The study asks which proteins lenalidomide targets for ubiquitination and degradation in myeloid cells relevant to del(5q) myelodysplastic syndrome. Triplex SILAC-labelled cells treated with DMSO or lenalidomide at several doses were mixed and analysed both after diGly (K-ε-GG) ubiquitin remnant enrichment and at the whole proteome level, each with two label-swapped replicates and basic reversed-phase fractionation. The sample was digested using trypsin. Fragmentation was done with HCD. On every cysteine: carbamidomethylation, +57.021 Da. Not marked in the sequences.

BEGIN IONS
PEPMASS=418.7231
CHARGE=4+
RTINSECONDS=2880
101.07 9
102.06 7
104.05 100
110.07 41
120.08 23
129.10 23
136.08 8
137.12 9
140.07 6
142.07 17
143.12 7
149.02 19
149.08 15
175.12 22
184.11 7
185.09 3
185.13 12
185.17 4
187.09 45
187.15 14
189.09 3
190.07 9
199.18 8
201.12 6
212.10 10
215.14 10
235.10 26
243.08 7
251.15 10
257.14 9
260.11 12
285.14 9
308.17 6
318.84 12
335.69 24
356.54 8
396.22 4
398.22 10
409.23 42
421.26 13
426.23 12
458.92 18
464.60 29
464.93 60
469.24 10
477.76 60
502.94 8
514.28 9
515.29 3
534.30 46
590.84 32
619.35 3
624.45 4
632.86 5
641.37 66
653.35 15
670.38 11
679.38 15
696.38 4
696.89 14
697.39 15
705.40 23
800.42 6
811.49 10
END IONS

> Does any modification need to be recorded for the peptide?
Nope.

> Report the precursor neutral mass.
1670.863 Da; that is (m/z − 1.00728) times 4.

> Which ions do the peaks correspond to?
175.12 -> y1 | 670.38 -> y5 | 335.69 -> y5++ | 409.23 -> y6++ | 477.76 -> y7++ | 318.84 -> y7+++ | 534.30 -> y8++ | 356.54 -> y8+++ | 590.84 -> y9++ | 641.37 -> y10++ | 705.40 -> y11++ | 514.28 -> y12+++ | 653.35 -> y5-NH3 | 800.42 -> y6-NH3 | 469.24 -> y7-NH3++ | 696.89 -> y11-NH3++ | 235.10 -> a2 | 187.15 -> internal-TI-CO | 215.14 -> internal-TI | 251.15 -> internal-LH | 257.14 -> internal-HF-CO | 260.11 -> internal-MQ | 285.14 -> internal-HF | 398.22 -> internal-LHF | 101.07 -> Q immonium | 104.05 -> M immonium | 110.07 -> H immonium | 120.08 -> F immonium | 697.39 -> y11-NH3++ 13C

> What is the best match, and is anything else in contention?
MMQTILHFPQNRR
Estimated confidence: confident

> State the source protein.
Nucleolar pre-ribosomal-associated protein 1 (URB1, O60287), residues 1602 to 1614.